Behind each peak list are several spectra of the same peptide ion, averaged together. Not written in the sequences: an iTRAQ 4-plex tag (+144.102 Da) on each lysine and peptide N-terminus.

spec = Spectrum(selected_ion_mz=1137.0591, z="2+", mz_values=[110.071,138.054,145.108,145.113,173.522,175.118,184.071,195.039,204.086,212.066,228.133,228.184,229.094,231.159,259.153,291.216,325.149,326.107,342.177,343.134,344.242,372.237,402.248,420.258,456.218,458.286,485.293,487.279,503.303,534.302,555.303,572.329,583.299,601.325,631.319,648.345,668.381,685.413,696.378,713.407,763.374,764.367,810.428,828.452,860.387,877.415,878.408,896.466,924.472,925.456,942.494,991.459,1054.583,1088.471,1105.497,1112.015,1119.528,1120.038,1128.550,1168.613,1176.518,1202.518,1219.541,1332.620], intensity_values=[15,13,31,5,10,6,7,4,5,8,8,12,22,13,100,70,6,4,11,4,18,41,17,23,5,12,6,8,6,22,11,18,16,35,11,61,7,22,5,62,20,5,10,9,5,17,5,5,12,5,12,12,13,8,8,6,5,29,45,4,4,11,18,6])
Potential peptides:
1. NINNINNINNNNDNNEK - near certain, 99%
PTMs: only the fixed ones | Explained intensity: 75% | Bond coverage: 13 of 16 | Stretches of unproven order: N3-I5
Interpreted peaks:
- tag ion, 145.108
- internal IN, 228.133
- internal NN, 229.094
- a1+, 231.159
- b1+, 259.153
- y1+, 291.216
- internal INN, 342.177
- internal NNN, 343.134
- a2+, 344.242
- b2+, 372.237
- y2-H2O+, 402.248
- y2+, 420.258
- internal NNIN, 456.218
- a3+, 458.286
- y3+, 534.302
- b4-NH3+, 583.299
- y4-NH3+, 631.319
- y4+, 648.345
- a5+, 685.413
- b5-NH3+, 696.378
- b5+, 713.407
- y5+, 763.374
- y5+ 13C, 764.367
- b6-NH3+, 810.428
- y6-NH3+, 860.387
- y6+, 877.415
- y6+ 13C, 878.408
- b7-NH3+, 924.472
- y7+, 991.459
- b8+, 1054.583
- y8-NH3+, 1088.471
- y8+, 1105.497
- precursor-NH3++, 1128.550
- b9+, 1168.613
- y9-NH3+, 1202.518
- y9+, 1219.541
- y10+, 1332.620

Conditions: The biological material was derived from Plasmodium falciparum. The technique used to fragment the peptides was HCD.